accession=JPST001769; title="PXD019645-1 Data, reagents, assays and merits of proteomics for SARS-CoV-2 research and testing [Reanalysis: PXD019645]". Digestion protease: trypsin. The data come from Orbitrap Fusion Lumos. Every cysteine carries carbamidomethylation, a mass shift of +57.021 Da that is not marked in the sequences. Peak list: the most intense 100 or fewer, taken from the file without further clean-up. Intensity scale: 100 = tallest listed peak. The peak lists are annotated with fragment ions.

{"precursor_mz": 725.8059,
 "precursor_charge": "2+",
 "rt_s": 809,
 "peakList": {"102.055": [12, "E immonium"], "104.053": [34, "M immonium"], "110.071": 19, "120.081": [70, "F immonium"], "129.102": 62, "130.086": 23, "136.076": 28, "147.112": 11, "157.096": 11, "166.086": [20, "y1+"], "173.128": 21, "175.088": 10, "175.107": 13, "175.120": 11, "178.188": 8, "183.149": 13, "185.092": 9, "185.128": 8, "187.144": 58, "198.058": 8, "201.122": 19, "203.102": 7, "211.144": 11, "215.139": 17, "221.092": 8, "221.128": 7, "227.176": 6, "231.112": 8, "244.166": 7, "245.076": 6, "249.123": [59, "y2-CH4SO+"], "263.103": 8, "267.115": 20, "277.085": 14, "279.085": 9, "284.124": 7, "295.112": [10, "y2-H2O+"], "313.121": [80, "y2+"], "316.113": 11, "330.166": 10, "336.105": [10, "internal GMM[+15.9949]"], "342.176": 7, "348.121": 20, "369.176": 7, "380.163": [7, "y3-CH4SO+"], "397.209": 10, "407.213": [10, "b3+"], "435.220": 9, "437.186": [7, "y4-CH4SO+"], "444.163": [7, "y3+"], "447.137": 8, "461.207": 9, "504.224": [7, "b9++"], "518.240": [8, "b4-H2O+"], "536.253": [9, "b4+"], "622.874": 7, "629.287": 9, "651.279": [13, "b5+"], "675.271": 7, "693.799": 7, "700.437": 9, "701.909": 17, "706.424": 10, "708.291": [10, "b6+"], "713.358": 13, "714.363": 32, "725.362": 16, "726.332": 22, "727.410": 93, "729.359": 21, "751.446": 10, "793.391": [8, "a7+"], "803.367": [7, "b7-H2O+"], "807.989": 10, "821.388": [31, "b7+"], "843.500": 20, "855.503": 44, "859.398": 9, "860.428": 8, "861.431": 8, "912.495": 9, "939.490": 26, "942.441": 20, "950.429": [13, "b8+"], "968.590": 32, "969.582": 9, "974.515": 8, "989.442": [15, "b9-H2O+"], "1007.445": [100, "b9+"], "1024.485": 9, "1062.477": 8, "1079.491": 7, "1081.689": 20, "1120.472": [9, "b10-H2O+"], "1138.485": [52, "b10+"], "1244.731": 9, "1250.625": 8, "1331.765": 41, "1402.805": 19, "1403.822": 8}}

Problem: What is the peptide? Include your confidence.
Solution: KFMEDGLEGMM[+15.9949]F [0.99]
Apparently also in the isolation window: TLM[+15.9949]EALVASYLIKPEVQVR/3 at m/z 726.07, with 175.120 y1+; 215.139 b2+; 727.410 y6+; 855.503 y7+; 968.590 y8+; 1244.731 y10+; 1331.765 y11+; 1402.805 y12+